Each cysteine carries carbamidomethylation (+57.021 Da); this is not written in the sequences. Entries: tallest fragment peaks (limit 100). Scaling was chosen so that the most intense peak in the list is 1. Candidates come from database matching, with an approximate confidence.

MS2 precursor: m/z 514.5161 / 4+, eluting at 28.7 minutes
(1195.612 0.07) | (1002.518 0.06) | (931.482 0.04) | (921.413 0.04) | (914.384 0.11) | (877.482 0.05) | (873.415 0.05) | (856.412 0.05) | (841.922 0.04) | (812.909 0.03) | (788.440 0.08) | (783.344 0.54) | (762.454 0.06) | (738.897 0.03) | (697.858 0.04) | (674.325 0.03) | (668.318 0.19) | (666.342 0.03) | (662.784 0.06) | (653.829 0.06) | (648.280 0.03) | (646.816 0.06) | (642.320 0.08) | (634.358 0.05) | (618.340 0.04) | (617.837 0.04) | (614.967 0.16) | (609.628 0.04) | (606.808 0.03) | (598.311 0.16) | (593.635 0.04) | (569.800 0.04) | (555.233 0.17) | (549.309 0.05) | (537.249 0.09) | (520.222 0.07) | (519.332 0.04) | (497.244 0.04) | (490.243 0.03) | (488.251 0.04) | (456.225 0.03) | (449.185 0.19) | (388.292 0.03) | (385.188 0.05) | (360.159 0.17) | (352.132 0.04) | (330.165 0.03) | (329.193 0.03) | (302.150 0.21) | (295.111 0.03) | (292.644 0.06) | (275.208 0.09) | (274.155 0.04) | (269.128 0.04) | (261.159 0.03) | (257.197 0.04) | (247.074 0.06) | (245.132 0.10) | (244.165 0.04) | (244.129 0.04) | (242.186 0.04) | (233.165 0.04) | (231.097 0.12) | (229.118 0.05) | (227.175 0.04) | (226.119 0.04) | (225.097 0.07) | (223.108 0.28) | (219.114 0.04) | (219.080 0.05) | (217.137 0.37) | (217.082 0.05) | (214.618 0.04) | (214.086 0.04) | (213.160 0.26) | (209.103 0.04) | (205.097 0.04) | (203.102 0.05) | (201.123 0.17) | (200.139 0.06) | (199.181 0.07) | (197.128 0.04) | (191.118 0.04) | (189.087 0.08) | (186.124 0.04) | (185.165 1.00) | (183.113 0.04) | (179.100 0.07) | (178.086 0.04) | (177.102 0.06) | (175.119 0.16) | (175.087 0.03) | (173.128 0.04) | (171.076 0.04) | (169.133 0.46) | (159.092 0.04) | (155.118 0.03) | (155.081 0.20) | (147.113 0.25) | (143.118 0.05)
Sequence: VIPGFM[Oxidation]AQGGGFDKDMLKK (confidence 99%)
Molecular formula: C92H147N23O26S2
Monoisotopic mass: 2054.0329 Da
Precursor mass error: +1.2 ppm
Share of listed intensity explained: 35%
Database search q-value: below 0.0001
Protein's organism: Aliivibrio salmonicida
Residues the ladder does not order: V1-I2, G4-M6, A7-Q8, G10-F12
Ion assignments: y1 at 147.11, a2 at 185.17, b2 at 213.16, y2-H2O at 257.20, y2 at 275.21, internal PGF at 302.15, internal GFM[Oxidation] at 352.13, internal DML at 360.16, y3 at 388.29, internal PGFM[Oxidation] at 449.19, internal KDML at 488.25, y4 at 519.33, internal PGFM[Oxidation]A at 520.22, y10^2+ at 569.80, y11^2+ at 598.31, y17^3+ at 614.97, y5 at 634.36, internal PGFM[Oxidation]AQ at 648.28, y12-NH3^2+ at 653.83, y13^2+ at 697.86, y6 at 762.45, y16^2+ at 873.42, y7 at 877.48, y11 at 1195.61

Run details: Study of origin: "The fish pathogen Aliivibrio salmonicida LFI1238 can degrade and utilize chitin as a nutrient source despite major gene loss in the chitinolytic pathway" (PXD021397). Species of origin: Aliivibrio salmonicida LFI1238. Digestion: trypsin. MS instrument: Q Exactive | fragmentation: HCD.